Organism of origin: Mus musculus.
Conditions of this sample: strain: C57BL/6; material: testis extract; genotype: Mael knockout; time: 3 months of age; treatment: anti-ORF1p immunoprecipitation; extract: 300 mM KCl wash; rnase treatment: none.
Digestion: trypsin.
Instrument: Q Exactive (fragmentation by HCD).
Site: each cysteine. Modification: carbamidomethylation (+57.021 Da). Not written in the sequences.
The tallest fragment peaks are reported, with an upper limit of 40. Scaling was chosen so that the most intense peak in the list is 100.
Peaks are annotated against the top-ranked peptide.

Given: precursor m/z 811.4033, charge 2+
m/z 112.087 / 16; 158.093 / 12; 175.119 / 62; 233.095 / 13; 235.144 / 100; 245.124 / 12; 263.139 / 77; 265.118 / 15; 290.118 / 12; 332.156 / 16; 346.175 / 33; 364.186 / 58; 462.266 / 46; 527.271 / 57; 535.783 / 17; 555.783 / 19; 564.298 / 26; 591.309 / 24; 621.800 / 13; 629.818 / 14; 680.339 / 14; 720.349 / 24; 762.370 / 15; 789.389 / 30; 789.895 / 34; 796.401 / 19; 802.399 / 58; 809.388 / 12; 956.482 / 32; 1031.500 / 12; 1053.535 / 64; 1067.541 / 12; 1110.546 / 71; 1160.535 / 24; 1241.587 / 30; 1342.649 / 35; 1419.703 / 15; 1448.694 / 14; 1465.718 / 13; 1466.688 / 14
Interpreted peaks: {"112.087": "imm(R-NH3)", "158.093": "y_1-NH3", "175.119": "y_1", "233.095": "TM internal", "235.144": "a_2", "263.139": "b_2", "265.118": "YT internal", "290.118": "TMG internal", "332.156": "y_3-NH3", "346.175": "b_3-H2O", "364.186": "b_3", "462.266": "y_4", "527.271": "y_9-NH3(2+)", "535.783": "y_9(2+)", "555.783": "y_10-NH3(2+)", "564.298": "y_10(2+)", "591.309": "y_5", "629.818": "y_11(2+)", "680.339": "y_12(2+)", "720.349": "y_6", "802.399": "precursor-H2O(2+)", "956.482": "y_8-NH3", "1031.500": "b_9", "1053.535": "y_9-NH3", "1110.546": "y_10-NH3", "1160.535": "b_10", "1241.587": "y_11-NH3", "1342.649": "b_12-H2O"}
Peptide: VYTMGPPREELSSR
ID confidence: 0.99
Modifications: none | Calculated monoisotopic mass: 1620.7930 Da | Precursor error: -0.6 ppm | Intensity explained: 83% | Bond coverage: 8 of 13 | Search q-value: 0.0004 | Observed mass: 1620.792 Da